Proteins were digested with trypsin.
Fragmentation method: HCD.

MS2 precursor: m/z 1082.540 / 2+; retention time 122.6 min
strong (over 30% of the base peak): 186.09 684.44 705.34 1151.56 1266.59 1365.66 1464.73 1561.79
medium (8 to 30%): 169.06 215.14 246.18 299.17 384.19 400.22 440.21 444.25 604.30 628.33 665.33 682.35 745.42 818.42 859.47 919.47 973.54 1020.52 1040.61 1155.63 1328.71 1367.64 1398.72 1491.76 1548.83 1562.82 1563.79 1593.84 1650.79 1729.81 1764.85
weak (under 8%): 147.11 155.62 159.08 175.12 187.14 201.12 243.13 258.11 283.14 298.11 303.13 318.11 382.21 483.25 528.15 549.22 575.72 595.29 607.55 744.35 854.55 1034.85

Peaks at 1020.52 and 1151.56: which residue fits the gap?
The distance between the peaks is 131.04, which fits the residue mass of methionine (M), 131.04.

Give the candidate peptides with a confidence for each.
{"GQLTGGSVVVDMTTITNEDVK": 0.99}

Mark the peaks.
147.11 is y_1, 159.08 is int TG, 169.06 is b_2-NH3, 186.09 is b_2, 187.14 is int LT-CO, 215.14 is int LT, 246.18 is y_2, 299.17 is b_3, 303.13 is int TGGS, 382.21 is b_4-H2O, 400.22 is b_4, 440.21 is b_5-NH3, 604.30 is y_5, 682.35 is b_8-H2O, 705.34 is y_6, 818.42 is y_7, 919.47 is y_8, 1020.52 is y_9, 1151.56 is y_10, 1266.59 is y_11, 1365.66 is y_12, 1464.73 is y_13, 1563.79 is y_14, 1764.85 is y_17